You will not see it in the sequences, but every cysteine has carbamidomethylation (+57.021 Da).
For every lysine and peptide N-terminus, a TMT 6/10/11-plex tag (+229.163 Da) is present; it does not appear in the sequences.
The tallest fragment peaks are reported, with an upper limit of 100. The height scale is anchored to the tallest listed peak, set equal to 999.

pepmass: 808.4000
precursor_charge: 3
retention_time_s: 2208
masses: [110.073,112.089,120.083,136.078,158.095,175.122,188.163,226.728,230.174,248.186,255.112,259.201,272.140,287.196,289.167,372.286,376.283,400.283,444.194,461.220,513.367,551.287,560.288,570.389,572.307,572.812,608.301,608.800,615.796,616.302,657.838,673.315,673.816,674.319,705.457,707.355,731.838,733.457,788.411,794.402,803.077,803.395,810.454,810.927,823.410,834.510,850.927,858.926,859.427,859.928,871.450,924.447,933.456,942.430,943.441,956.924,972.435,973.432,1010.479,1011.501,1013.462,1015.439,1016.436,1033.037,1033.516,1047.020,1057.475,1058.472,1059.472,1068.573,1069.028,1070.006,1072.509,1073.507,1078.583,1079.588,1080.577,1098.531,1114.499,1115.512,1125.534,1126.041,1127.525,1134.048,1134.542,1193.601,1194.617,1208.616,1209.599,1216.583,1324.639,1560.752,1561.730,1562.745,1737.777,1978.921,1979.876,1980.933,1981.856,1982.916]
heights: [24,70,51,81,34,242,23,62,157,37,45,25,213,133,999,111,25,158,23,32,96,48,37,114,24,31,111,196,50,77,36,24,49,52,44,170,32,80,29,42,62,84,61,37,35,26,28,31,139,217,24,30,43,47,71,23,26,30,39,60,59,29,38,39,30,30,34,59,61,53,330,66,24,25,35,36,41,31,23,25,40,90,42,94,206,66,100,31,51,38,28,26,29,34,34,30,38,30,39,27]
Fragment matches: y1 175.12, y2 289.17, y4 461.22, y5 560.29, y6 707.36, y9 1010.48, y11 1208.62, y12(2+) 673.32, b1 287.20, b2 400.28, b3 513.37, b4 570.39, b5 733.46, b6 834.51, b8 1078.58, y1-NH3 158.10, y2-NH3 272.14, y4-NH3 444.19, a1 259.20, a2 372.29, a5 705.46, immonium R-NH3 112.09, immonium F 120.08, immonium Y 136.08, tag ion 230.17, b8+i 1079.59, b8+2i 1080.58
Putative IDs:
* GILGYTEDDVVSTDFVGDNR + a sodium ion in place of a proton (+21.982 Da) (site open) (0.90)
Precursor neutral mass: 2422.178 Da

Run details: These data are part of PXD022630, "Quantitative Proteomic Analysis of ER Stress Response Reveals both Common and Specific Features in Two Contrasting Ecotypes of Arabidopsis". Sample: Arabidopsis thaliana. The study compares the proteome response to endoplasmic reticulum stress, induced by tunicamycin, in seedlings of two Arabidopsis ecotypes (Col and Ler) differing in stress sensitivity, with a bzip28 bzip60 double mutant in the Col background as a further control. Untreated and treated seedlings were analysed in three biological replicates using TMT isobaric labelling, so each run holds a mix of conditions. Experimental condition: material: whole seedlings. Protease used: trypsin. MS instrument: Q Exactive | fragmentation: HCD.